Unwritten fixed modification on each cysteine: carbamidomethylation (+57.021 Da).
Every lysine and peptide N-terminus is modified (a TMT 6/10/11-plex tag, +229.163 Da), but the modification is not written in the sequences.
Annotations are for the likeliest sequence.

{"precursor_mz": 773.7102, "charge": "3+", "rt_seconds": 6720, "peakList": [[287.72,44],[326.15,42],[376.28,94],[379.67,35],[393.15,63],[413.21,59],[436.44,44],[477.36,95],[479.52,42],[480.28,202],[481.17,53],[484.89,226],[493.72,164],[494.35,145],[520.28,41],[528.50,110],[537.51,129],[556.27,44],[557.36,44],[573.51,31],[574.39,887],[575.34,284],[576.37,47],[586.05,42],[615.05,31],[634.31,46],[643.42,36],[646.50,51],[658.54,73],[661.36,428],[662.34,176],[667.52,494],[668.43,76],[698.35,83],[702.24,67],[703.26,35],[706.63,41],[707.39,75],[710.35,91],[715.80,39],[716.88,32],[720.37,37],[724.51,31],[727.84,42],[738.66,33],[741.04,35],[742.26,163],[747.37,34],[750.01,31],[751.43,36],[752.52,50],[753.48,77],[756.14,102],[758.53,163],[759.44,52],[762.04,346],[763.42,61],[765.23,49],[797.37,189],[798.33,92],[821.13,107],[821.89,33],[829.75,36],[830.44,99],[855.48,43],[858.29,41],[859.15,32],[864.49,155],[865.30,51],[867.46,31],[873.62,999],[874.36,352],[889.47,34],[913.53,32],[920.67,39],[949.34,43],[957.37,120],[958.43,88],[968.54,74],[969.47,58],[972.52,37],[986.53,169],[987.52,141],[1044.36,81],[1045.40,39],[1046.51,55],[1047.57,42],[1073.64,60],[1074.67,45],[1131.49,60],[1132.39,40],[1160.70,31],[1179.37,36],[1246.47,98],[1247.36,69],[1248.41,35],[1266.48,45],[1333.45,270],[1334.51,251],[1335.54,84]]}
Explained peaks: b14++ at 873.62; y3 at 574.39; b10++ at 667.52; y4 at 661.36; y12++ at 762.04; y3 isotope at 575.34; b10 at 1333.45; b10 isotope at 1334.51; b2 at 480.28; b5 at 797.37; y4 isotope at 662.34; y7 at 986.53; y7++ at 493.72; b14-H2O++ at 864.49; y8++ at 537.51; b6 at 957.37; y8-H2O++ at 528.50; b9 at 1246.47; y2 at 477.36; y1 at 376.28; b5 isotope at 798.33; b6 isotope at 958.43; b7 at 1044.36; y7-H2O at 968.54; b9 isotope at 1247.36; b1 at 393.15; b8 at 1131.49; y8 at 1073.64; b2 isotope at 481.17; b4 at 634.31; y8 isotope at 1074.67; b8 isotope at 1132.39; b7 isotope at 1045.40; b11++ at 715.80; y6 at 889.47
Possible sequences:
#1 YSPGYCSSDSPLDSPTK | 0.99
Elemental formula: C95[13C]8H157N21[15N]2O35S | Precursor error: -2.3 ppm | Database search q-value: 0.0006 | Organism: Mus musculus | Neutral mass: 2318.109 Da

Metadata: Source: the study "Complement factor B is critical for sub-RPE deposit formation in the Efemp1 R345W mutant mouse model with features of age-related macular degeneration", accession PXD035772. Biological source: Mus musculus. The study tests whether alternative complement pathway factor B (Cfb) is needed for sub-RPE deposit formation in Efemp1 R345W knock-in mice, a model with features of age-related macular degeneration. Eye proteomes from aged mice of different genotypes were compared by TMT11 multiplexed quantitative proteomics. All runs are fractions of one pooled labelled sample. Protease for the digest: trypsin. Setup: Orbitrap Fusion Lumos, CID. Low-resolution MS/MS; allow 0.5 m/z on fragment masses.